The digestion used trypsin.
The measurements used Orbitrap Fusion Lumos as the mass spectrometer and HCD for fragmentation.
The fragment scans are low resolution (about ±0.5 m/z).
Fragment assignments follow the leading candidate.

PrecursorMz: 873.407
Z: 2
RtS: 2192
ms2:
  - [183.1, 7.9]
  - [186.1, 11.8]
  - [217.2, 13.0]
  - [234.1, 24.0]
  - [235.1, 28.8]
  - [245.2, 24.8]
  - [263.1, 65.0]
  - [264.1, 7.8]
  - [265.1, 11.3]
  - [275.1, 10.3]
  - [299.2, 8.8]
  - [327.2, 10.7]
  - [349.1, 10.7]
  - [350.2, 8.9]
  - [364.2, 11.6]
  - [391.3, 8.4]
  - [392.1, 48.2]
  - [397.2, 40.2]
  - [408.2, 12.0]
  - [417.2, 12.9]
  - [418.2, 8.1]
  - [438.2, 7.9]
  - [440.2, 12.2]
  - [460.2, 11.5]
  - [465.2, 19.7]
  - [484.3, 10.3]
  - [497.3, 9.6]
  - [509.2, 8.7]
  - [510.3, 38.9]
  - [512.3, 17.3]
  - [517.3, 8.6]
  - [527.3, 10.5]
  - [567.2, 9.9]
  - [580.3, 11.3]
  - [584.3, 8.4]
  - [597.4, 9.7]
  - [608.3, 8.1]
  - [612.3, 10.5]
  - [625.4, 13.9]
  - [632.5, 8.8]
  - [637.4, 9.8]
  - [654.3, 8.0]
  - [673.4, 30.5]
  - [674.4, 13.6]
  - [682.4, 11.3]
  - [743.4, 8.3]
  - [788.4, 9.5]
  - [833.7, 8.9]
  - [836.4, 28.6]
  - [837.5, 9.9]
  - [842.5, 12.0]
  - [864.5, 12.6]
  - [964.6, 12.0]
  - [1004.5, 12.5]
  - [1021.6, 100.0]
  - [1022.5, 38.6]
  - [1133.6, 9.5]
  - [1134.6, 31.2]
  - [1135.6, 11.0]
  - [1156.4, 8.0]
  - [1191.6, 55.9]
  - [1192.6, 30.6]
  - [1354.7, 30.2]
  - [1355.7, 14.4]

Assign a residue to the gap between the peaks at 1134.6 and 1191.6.
The distance between the peaks is 57.0, which fits the residue mass of glycine (G), 57.0.

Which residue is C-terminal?
K, that is, lysine.

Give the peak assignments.
mz,ion
217.2,y2-NH3
234.1,y2
235.1,a2
245.2,b2-H2O
263.1,b2
364.2,a3
392.1,b3
397.2,y3
510.3,y4
527.3,a4
584.3,a5
612.3,b5
673.4,y5
674.4,y5 M+1
836.4,y6
837.5,y6 M+1
864.5,parent-H2O++
964.6,y7
1021.6,y8
1022.5,y8 M+1
1134.6,y9
1135.6,y9 M+1
1191.6,y10
1192.6,y10 M+1
1354.7,y11
1355.7,y11 M+1

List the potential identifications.
1. FDEYGIGQYYLYSK | 0.99